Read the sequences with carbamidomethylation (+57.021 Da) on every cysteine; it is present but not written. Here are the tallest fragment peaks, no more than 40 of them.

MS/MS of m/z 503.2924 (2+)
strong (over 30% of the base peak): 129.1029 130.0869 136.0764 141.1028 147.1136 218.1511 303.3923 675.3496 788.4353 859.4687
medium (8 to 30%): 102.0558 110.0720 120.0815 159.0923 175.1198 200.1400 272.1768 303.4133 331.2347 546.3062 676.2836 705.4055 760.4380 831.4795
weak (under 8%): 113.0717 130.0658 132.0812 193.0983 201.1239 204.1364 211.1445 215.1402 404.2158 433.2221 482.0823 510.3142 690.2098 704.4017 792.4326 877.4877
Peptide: (fo)-RFTLELAK
How sure: 70%
Not ruled out: RFEELLAK (prob. 15%); another sequence or form (prob. 15%)
Different peptides fit this precursor.
Precursor neutral mass: 1004.570 Da
Peak identities, assuming the first:
ion	m/z
immonium E	102.0558
immonium F	120.0815
y1-H2O	129.1029
y1-NH3	130.0869
y1	147.1136
y2-H2O	200.1400
y2-NH3	201.1239
int TL	215.1402
y2	218.1511
y3	331.2347
b3	433.2221
b4	546.3062
b5	675.3496
a6	760.4380
b6	788.4353
a7	831.4795
b7	859.4687

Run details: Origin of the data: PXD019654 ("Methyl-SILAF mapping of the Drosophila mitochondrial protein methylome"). In terms of species, the sample is from Drosophila melanogaster. The proteins had been digested by trypsin. Fragmented using HCD.